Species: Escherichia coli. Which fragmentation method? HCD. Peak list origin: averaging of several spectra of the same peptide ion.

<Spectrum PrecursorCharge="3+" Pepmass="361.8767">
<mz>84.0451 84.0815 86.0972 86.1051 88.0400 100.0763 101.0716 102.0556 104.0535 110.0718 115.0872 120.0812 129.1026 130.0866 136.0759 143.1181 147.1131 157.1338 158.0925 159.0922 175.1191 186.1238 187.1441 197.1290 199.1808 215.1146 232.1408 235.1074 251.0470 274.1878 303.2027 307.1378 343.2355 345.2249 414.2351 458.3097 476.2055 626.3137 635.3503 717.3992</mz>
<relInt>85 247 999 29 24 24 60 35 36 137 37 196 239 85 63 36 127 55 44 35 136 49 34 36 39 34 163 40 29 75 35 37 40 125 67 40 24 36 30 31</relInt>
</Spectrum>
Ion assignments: 175.12 [y1] | 232.14 [y2] | 345.22 [y3] | 458.31 [y4] | 186.12 [b2] | 414.24 [b4] | 626.31 [b6] | 158.09 [y1-NH3] | 215.11 [y2-NH3] | 84.08 [Imm-K-NH3] | 86.10 [Imm-L/I] | 88.04 [Imm-D]
Match: GKIDPDLIGR
Match probability: 0.99
Modified residues: none | Intensity explained: 53% | Backbone bonds with an ion: 6 of 9